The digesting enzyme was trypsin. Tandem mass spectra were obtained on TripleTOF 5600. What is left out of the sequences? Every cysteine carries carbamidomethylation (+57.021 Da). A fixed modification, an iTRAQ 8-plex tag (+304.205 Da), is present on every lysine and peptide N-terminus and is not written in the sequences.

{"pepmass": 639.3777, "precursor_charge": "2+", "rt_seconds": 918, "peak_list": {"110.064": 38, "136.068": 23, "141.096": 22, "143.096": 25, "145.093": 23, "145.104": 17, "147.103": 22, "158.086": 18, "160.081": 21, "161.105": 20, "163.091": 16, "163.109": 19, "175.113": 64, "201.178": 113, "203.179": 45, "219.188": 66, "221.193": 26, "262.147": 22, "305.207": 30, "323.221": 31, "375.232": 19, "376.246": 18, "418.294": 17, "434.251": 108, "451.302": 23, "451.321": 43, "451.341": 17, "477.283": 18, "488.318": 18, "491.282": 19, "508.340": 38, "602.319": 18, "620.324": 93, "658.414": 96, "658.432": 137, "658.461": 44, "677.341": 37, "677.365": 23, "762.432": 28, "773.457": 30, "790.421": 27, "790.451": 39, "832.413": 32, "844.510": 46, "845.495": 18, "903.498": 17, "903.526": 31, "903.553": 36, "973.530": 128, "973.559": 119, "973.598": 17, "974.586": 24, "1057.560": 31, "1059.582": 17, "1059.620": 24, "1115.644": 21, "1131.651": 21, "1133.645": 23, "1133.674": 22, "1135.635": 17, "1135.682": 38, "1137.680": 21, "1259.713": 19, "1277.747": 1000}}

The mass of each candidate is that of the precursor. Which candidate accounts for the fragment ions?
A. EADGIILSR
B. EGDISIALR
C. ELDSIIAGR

The answer is A.

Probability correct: 99%
Matched peaks: 262.147 y_2; 375.232 y_3; 488.318 y_4; 658.432 y_6; 773.457 y_7; 434.251 b_1; 620.324 b_3; 677.341 b_4; 790.421 b_5; 903.498 b_6; 602.319 b_3-H2O; 762.432 a_5